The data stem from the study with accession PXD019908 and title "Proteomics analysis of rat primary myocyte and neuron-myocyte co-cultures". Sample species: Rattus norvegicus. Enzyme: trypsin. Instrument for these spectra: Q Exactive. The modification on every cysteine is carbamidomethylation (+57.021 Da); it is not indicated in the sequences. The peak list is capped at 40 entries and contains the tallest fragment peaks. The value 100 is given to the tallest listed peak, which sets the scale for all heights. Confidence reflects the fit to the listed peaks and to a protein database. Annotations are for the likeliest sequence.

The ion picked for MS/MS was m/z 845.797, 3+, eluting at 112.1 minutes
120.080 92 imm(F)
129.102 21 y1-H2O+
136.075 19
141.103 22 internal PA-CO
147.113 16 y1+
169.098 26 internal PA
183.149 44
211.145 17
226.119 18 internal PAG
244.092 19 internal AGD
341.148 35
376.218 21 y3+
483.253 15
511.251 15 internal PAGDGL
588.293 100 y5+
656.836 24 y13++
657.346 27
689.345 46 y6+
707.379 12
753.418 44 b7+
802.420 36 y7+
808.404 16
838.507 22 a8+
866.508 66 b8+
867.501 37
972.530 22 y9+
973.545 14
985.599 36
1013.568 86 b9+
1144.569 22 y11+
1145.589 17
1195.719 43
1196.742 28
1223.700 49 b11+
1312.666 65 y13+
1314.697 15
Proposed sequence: ERPISLGIFPLPAGDGLLTPDTQK - 90%
Formula: C115H187N29O35 | Observed mass: 2534.369 Da | Order not shown by the fragments: E1-G7, P10-L11, P12-A13, G14-D15, G16-L17, P20-D21, T22-Q23